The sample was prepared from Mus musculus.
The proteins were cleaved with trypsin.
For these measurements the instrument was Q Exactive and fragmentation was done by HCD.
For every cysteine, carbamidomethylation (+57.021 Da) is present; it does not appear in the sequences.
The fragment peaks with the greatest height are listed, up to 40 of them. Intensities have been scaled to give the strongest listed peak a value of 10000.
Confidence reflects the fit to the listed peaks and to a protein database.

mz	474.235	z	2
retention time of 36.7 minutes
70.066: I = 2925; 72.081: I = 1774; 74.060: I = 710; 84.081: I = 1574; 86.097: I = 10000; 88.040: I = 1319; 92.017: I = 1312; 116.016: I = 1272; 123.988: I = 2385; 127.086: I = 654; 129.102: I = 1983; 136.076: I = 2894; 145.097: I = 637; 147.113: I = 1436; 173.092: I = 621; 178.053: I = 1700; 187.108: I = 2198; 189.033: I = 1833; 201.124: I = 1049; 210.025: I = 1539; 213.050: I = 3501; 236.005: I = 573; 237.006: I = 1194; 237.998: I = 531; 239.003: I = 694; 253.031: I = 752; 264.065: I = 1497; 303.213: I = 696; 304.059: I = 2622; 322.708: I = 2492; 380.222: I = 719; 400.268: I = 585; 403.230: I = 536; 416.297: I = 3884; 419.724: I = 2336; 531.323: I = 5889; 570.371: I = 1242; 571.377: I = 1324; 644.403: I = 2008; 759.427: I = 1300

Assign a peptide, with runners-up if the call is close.
(fo)-CDIDIRK [highly likely]

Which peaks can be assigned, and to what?
  86.097 imm(L/I)
  531.323 y4
  416.297 y3
  304.059 b2
  322.708 y5 2+
  644.403 y5
  129.102 y1-H2O
  189.033 b1
  84.081 imm(K-NH3)
  147.113 y1
  88.040 imm(D)
  380.222 y6 2+
  303.213 y2

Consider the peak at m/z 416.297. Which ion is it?
m/z 416.297 represents y3, namely the last 3 residues (IRK), charge 1+.

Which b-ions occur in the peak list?
b1 and b2.

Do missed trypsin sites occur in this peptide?
Cleavage did not occur after R6; the total is 1.